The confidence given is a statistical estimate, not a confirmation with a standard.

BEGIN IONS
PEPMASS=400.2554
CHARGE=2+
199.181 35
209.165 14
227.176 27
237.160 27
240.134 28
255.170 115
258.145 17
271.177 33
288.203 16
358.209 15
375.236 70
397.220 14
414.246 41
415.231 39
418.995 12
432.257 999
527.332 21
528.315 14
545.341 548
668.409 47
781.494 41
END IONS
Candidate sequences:
1. [Acetyl]-LVLGSLR - 0.99
Theoretical neutral mass: 798.4963 Da | Species: Saccharomyces cerevisiae | Order taken from the database: L1-V2, L6-R7
Interpreted peaks: a(2) 227.176 | b(2)-H2O 237.160 | int(LGS-H2O) 240.134 | b(2) 255.170 | int(LGS) 258.145 | y(2)-NH3 271.177 | y(2) 288.203 | y(3)-NH3 358.209 | y(3) 375.236 | y(4)-H2O 414.246 | y(4)-NH3 415.231 | y(4) 432.257 | y(5)-H2O 527.332 | y(5)-NH3 528.315 | y(5) 545.341

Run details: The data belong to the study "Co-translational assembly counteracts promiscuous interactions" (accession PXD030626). Species: Saccharomyces cerevisiae. The sample: material: affinity pull-down eluate. The sample was digested using trypsin. Measurements were performed with Orbitrap Fusion Lumos as the instrument. These are deconvoluted peaks, so an ion of higher charge, the precursor included, can appear at its 1+ m/z.